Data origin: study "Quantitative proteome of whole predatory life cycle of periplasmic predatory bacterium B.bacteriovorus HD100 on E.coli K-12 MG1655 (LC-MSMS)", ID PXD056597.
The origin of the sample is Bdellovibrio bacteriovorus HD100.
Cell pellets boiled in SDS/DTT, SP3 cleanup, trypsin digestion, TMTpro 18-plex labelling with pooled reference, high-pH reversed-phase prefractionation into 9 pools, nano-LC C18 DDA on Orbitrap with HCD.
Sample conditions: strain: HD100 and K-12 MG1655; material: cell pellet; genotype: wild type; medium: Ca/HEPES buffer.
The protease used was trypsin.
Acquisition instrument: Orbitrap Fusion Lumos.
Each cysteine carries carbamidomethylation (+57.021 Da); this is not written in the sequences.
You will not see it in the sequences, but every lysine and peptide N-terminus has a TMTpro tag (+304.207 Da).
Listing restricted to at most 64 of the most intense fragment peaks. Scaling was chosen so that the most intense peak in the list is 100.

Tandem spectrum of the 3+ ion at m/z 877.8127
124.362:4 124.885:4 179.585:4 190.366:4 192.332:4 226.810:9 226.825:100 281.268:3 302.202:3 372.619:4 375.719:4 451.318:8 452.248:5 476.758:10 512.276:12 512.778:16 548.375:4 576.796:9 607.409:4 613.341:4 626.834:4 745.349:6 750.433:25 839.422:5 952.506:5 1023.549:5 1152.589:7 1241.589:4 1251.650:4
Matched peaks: y_1 at 451.318, y_4 at 750.433, y_4(2+) at 375.719, b_1 at 452.248, b_5 at 839.422, b_6 at 952.506, b_7 at 1023.549, b_8 at 1152.589, b_9 at 1251.650
Ranked matches:
  M(+15.99)TQGTLAEVFGELALPSDK [90%]
PTMs: oxidation on M1
Precursor error: +1.5 ppm
Cleavages seen: 8 of 18
Protein's organism: Bdellovibrio bacteriovorus
Observed mass: 2630.416 Da